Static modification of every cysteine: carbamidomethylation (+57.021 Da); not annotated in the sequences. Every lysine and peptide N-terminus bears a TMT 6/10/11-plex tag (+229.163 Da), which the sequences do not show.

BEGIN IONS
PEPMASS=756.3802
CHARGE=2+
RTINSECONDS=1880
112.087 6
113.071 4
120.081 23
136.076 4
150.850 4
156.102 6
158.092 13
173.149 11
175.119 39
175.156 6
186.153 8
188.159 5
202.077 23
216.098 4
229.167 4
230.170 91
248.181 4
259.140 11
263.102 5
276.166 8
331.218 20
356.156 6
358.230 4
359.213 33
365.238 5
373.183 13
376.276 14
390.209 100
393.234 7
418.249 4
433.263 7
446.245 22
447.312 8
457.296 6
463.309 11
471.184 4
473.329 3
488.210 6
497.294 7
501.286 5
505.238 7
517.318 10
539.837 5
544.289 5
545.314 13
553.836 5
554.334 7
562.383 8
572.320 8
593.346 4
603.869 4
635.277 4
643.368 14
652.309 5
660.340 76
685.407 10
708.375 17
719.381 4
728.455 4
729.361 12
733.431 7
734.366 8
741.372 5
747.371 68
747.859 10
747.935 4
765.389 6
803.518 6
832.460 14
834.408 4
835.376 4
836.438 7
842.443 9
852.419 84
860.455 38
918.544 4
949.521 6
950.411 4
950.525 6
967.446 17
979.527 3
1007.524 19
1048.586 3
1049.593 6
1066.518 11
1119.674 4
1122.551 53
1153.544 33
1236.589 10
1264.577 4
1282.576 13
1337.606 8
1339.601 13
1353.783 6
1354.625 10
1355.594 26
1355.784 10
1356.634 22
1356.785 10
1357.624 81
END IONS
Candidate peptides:
- ESVDSLFDNTR (0.99)
Chemical formula: C61[13C]4H103N16[15N]O24; Mass error: -0.5 ppm; Explained intensity: 63%; Backbone bonds with an ion: 10 of 10; Precursor neutral mass: 1510.746 Da; Specificity: one end was not made by the enzyme; Residues the ladder does not order: none
Peak identities:
ion	m/z
y1 +R	175.119
y2 +T	276.166
y3 +N	390.209
y4 +D	505.238
y5 +F	652.309
y6 +L	765.389
y7 +S	852.419
y8 +D	967.446
y9 +V	1066.518
y10 +S	1153.544
b1 +E	359.213
b2 +S	446.245
b3 +V	545.314
b4 +D	660.340
b5 +S	747.371
b6 +L	860.455
b7 +F	1007.524
b8 +D	1122.551
b9 +N	1236.589
y1-NH3	158.092
y2-NH3	259.140
y3-NH3	373.183
y4-NH3	488.210
y5-NH3	635.277
y7-H2O	834.408
b5-H2O	729.361
b6-H2O	842.443
a1	331.218
a2	418.249
a3	517.318
a5	719.381
a6	832.460
a7	979.527
p-NH3²⁺	747.859
int. NT	216.098
int. FD	263.102
imm. R-NH3	112.087
imm. F	120.081
tag ion	230.170

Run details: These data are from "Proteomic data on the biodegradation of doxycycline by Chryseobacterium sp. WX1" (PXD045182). Biological source: Chryseobacterium sp. P567. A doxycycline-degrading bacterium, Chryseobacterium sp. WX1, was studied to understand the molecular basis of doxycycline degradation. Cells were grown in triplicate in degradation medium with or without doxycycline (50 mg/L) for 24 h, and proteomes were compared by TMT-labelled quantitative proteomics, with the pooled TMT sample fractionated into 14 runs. Sample conditions: strain: WX1; material: cells; time: 24 h; medium: doxycycline degradation medium. Digestion protease: trypsin. Run on Orbitrap Exploris 480, fragmented with HCD.